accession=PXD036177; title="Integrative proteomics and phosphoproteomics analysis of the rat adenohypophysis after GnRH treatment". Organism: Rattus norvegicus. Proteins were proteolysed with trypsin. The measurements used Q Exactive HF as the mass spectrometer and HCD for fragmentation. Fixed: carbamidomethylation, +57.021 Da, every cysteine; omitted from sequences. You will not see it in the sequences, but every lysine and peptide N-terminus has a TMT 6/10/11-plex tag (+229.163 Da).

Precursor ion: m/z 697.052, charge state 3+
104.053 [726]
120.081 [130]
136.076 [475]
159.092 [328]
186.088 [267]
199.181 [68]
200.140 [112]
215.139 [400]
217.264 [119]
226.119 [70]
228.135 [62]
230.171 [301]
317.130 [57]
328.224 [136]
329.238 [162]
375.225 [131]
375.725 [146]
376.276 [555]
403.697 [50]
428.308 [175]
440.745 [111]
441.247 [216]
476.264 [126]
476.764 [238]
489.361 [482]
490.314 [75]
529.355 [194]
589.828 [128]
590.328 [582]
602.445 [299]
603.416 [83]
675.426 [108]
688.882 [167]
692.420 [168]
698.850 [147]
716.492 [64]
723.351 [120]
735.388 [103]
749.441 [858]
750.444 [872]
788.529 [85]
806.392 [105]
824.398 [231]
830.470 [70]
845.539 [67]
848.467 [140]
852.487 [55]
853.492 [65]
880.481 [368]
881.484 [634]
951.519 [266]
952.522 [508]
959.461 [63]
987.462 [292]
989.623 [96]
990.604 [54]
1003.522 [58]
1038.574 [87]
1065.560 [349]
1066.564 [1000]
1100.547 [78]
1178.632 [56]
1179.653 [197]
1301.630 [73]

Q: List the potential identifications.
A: GGTYDTYIGSGWLIK - 0.99

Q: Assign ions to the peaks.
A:
y1	376.28
y2	489.36
y3	602.45
y4	788.53
y5	845.54
b5	723.35
b6	824.40
b7	987.46
b8	1100.55
b11	1301.63
b6-18	806.39
a7	959.46
Y immonium	136.08
W immonium	159.09
intact tag	230.17

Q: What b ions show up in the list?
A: b5, b6, b7, b8 and b11.

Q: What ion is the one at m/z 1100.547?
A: mz=1100.547; ion=b8; description=the first 8 residues (GGTYDTYI), charge 1+